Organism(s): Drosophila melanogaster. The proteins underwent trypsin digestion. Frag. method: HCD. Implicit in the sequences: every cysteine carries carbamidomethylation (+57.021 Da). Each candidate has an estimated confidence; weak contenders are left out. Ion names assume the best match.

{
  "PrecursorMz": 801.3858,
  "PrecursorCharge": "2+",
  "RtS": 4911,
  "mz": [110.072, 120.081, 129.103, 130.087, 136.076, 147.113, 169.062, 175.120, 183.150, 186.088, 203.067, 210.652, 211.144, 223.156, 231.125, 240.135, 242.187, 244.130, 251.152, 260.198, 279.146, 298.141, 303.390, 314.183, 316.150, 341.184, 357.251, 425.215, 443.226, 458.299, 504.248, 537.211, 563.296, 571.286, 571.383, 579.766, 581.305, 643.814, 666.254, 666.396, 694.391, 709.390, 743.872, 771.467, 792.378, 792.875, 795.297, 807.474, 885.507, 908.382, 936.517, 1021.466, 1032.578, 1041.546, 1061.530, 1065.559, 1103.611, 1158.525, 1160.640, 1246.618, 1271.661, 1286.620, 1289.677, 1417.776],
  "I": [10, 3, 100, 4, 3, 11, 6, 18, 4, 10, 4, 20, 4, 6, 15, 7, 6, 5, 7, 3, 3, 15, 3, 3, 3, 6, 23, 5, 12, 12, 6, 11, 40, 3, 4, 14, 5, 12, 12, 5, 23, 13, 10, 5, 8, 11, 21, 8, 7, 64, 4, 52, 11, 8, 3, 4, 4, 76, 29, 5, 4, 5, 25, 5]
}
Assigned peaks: imm. H 110.072 | y1 175.120 | b2 203.067 | internal-HI-CO 223.156 | internal-IK 242.187 | internal-HI 251.152 | b3-H2O 298.141 | b3 316.150 | y4 537.211 | b5-H2O 563.296 | y9²⁺ 579.766 | b5 581.305 | y10²⁺ 643.814 | y5 666.254 | a6 666.396 | b6 694.391 | y12²⁺ 743.872 | prec-H2O²⁺ 792.378 | prec-NH3²⁺ 792.875 | y6 795.297 | b7 807.474 | y7 908.382 | b8 936.517 | y8 1021.466 | b9 1065.559 | y9 1158.525 | y10 1286.620
Candidate: DSIKHILEESCDR
Reliability: 0.99
Mass error: +3.4 ppm
Intensity explained: 54%
Cleavages seen: 10 of 12
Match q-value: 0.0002
Protein match: BcDNA.GH08312 (Sap-r, Q9Y125)
Residues: 687-699
Species: Drosophila melanogaster
Stretches of unproven order: S10-D12
Likely interfering peptide: GQKEGAFNAEITPIK (2+), giving y1 147.113 | b2 186.088 | y2 260.198 | b3 314.183 | y3 357.251 | b4 443.226 | y4 458.299 | b6 571.286 | y5 571.383 | y7 771.467 | y8 885.507 | y9 1032.578 | y10 1103.611 | y11 1160.640 | b12 1246.618 | y12 1289.677 | y13 1417.776